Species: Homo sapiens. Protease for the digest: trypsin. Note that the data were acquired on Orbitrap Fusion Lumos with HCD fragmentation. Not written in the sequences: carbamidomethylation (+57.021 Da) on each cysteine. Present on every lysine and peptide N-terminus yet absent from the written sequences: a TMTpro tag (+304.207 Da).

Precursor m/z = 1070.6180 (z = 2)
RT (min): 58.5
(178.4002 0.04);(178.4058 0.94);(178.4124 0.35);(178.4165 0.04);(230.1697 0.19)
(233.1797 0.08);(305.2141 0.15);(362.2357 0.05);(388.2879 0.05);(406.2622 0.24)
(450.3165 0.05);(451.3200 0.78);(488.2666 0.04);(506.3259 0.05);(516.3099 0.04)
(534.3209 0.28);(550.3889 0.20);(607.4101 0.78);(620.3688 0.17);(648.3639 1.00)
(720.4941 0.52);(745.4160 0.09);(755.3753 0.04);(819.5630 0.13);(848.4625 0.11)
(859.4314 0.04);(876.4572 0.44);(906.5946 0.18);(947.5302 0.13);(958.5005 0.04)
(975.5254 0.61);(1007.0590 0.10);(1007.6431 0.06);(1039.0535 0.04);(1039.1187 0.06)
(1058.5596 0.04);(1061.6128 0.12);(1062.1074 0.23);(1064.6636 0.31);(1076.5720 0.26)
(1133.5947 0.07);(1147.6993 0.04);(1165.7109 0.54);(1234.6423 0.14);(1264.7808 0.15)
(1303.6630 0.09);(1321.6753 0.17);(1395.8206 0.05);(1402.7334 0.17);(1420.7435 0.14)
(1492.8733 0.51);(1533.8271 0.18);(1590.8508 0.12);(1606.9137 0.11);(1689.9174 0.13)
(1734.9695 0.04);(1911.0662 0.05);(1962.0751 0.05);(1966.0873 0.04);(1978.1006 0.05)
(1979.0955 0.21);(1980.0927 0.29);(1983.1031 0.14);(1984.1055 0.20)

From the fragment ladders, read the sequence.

The precursor ion at m/z 1070.6180 carries charge 2+, so its neutral mass is 2139.221 Da.

y-ion ladder, read starting at the C-terminus, from H2O plus a proton (19.018):
y1 451.3200: +432.3022 = K(+304.21)
y2 550.3889: +99.0689 = V
y3 607.4101: +57.0212 = G
y4 720.4941: +113.0840 = L/I
y5 819.5630: +99.0689 = V
y6 906.5946: +87.0316 = S
y7 1007.6431: +101.0485 = T
y8 1064.6636: +57.0205 = G
y9 1165.7109: +101.0473 = T
y10 1264.7808: +99.0699 = V
y11 1395.8206: +131.0398 = M
y12 1492.8733: +97.0527 = P
y13 1606.9137: +114.0404 = N
y14 1734.9695: +128.0558 = Q
From: last y ion; to: whole peptide (MH+); difference: 405.26 = T with the terminal +304.21

b ladder as read from the N-terminus, with a proton (1.007) as the base:
b1 406.2622: +405.2549 = T with the terminal +304.21
b2 534.3209: +128.0587 = Q
b3 648.3639: +114.0430 = N
b4 745.4160: +97.0521 = P
b5 876.4572: +131.0412 = M
b6 975.5254: +99.0682 = V
b7 1076.5720: +101.0466 = T
b8 1133.5947: +57.0227 = G
b9 1234.6423: +101.0476 = T
b10 1321.6753: +87.0330 = S
b11 1420.7435: +99.0682 = V
b12 1533.8271: +113.0836 = L/I
b13 1590.8508: +57.0237 = G
b14 1689.9174: +99.0666 = V
(MH+ - H2O) less the final b ion: 432.30 = K(+304.21)

We match the spectrum to TQNPMVTGTSVLGVK, calculated mass 2139.222 Da. Note that the steps do not separate L from I.

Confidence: 99%
Peak identities: 305.2141 [cleaved tag], 406.2622 [b1], 451.3200 [y1], 506.3259 [a2], 516.3099 [b2-H2O], 534.3209 [b2], 550.3889 [y2], 607.4101 [y3], 620.3688 [a3], 648.3639 [b3], 720.4941 [y4], 745.4160 [b4], 819.5630 [y5], 848.4625 [a5], 859.4314 [b5-NH3], 876.4572 [b5], 906.5946 [y6], 947.5302 [a6], 958.5005 [b6-NH3], 975.5254 [b6], 1007.6431 [y7], 1058.5596 [b7-H2O], 1061.6128 [precursor-H2O 2+], 1062.1074 [precursor-NH3 2+], 1064.6636 [y8], 1076.5720 [b7], 1133.5947 [b8], 1147.6993 [y9-H2O], 1165.7109 [y9], 1234.6423 [b9], 1264.7808 [y10], 1303.6630 [b10-H2O], 1321.6753 [b10], 1395.8206 [y11], 1402.7334 [b11-H2O], 1420.7435 [b11], 1492.8733 [y12], 1533.8271 [b12], 1590.8508 [b13], 1606.9137 [y13], 1689.9174 [b14], 1734.9695 [y14]